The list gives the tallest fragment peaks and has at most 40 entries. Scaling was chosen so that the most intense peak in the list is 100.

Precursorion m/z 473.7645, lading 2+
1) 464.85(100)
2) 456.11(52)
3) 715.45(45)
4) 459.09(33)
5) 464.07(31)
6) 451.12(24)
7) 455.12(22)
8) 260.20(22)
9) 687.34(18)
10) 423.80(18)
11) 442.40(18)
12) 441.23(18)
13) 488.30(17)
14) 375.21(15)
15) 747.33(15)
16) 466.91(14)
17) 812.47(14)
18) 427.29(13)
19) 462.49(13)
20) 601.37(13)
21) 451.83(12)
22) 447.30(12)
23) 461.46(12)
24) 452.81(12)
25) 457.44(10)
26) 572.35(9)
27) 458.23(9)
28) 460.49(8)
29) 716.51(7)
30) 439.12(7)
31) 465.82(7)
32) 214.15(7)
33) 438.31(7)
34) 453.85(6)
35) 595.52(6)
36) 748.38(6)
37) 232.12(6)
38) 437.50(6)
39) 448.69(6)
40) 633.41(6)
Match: (cam)-SSNLLDLK (confidence 60%)
Observed mass: 945.514 Da
Peak identities:
1) 464.85(100) [p-H2O 2+]
2) 456.11(52) [n/a]
3) 715.45(45) [y6]
4) 459.09(33) [b4]
5) 464.07(31) [n/a]
6) 451.12(24) [n/a]
7) 455.12(22) [n/a]
8) 260.20(22) [y2]
9) 687.34(18) [b6]
10) 423.80(18) [n/a]
11) 442.40(18) [n/a]
12) 441.23(18) [b4-H2O]
13) 488.30(17) [y4]
14) 375.21(15) [y3]
15) 747.33(15) [n/a]
16) 466.91(14) [n/a]
17) 812.47(14) [n/a]
18) 427.29(13) [n/a]
19) 462.49(13) [n/a]
20) 601.37(13) [y5]
21) 451.83(12) [n/a]
22) 447.30(12) [n/a]
23) 461.46(12) [n/a]
24) 452.81(12) [n/a]
25) 457.44(10) [n/a]
26) 572.35(9) [b5]
27) 458.23(9) [n/a]
28) 460.49(8) [n/a]
29) 716.51(7) [y6 isotope]
30) 439.12(7) [n/a]
31) 465.82(7) [n/a]
32) 214.15(7) [b2-H2O]
33) 438.31(7) [n/a]
34) 453.85(6) [n/a]
35) 595.52(6) [n/a]
36) 748.38(6) [n/a]
37) 232.12(6) [b2]
38) 437.50(6) [n/a]
39) 448.69(6) [n/a]
40) 633.41(6) [n/a]

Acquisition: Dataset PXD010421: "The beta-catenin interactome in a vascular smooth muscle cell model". Sample origin: Rattus norvegicus. Protease: trypsin. Instrument: LTQ Orbitrap Elite, CID. Fragment tolerance: 0.5 m/z.